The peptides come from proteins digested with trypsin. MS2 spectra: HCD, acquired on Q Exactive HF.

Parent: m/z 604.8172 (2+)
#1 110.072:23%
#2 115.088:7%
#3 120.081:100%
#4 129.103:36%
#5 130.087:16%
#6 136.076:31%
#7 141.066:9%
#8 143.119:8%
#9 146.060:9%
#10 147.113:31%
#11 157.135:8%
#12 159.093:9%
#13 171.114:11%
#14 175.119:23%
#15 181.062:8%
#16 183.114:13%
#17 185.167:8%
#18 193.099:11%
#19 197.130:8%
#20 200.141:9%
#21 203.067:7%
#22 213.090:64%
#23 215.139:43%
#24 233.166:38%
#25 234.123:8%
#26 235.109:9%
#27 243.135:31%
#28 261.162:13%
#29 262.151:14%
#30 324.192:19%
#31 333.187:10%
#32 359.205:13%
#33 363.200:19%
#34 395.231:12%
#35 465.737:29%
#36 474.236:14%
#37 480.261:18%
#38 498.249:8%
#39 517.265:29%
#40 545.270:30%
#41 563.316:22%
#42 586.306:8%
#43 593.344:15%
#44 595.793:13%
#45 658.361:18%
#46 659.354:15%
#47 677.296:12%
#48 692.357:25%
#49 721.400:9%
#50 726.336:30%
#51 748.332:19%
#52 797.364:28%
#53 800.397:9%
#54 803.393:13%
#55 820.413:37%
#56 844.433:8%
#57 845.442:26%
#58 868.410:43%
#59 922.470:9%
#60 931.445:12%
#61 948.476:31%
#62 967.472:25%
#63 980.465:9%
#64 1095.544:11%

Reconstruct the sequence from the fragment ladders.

With m/z 604.8172 and charge 2+, the precursor has a neutral mass of 1207.620 Da.

Starting from water plus a proton (19.018), the y series reads from the C-terminus:
y1 175.119: +156.101 = R
y2 262.151: +87.032 = S
y3 363.200: +101.049 = T
y5 563.316: +200.116 = a gap that fits L/I + S, or T + V (order open)
y6 692.357: +129.041 = E
y7 820.413: +128.056 = Q
y8 948.476: +128.063 = Q
y9 1095.544: +147.068 = F
Subtracting the last y ion from MH+: 113.08 = L/I

These steps get as far as LFQQE{200.116}TSR, leaving the gaps open. L = Leu or Ile.

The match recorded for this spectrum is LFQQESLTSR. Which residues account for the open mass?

SL weighs 200.116, for the gap of 200.116.
Total: 1207.620 Da calculated, 1207.620 Da from the precursor.

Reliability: 99%
Fragment annotation: immonium F at 120.081, a2 at 233.166, y7 at 820.413, y8 at 948.476, y8-H2O^2 at 465.737, y6 at 692.357, y1 at 175.119, y5 at 563.316, y3 at 363.200, y2 at 262.151, b2 at 261.162, y7-NH3 at 803.393, y8-NH3 at 931.445, y9 at 1095.544